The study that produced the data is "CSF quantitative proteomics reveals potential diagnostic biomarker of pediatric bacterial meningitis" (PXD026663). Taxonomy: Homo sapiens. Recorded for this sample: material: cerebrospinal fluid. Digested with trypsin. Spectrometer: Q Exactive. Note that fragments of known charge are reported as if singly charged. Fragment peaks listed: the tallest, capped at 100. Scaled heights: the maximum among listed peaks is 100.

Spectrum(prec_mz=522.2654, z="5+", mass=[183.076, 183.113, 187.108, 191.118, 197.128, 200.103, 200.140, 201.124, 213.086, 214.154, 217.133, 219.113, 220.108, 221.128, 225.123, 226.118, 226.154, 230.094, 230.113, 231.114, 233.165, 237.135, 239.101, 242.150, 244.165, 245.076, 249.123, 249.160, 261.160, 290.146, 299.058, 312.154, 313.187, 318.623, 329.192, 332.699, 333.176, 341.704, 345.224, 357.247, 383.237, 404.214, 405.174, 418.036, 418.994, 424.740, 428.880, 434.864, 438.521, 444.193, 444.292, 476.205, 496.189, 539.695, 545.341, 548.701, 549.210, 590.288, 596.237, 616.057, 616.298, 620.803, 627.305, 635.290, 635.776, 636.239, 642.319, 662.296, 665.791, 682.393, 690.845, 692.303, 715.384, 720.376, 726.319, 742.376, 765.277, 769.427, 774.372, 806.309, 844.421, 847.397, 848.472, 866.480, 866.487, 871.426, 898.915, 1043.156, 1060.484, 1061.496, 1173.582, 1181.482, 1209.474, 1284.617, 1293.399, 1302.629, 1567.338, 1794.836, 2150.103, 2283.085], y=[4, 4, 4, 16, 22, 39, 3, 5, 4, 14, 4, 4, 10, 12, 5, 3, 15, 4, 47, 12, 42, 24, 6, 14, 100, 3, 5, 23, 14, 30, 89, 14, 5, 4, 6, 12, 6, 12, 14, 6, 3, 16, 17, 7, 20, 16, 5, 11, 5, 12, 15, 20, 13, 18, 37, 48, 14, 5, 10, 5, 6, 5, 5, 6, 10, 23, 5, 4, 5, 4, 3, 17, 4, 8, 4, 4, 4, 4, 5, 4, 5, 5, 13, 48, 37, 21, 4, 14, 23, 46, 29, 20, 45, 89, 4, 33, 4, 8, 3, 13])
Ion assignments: 866.487: y8 | 545.341: y5 | 871.426: b14 2+ | 424.740: y8-H2O 2+ | 444.292: y4 | 345.224: y3 | 848.472: y8-H2O | 341.704: y6 2+ | 332.699: y6-H2O 2+ | 444.193: b10 3+ | 665.791: b10 2+ | 627.305: b5 | 682.393: y6 | 769.427: y7 | 742.376: y19 3+ | 183.113: b3-H2O 2+
Peptide call: K[Carboxymethyl]PVDEYKDC[Carbamidomethyl]HLAQVPSHTVVAR (speculative)
Precursor neutral mass: 2606.291 Da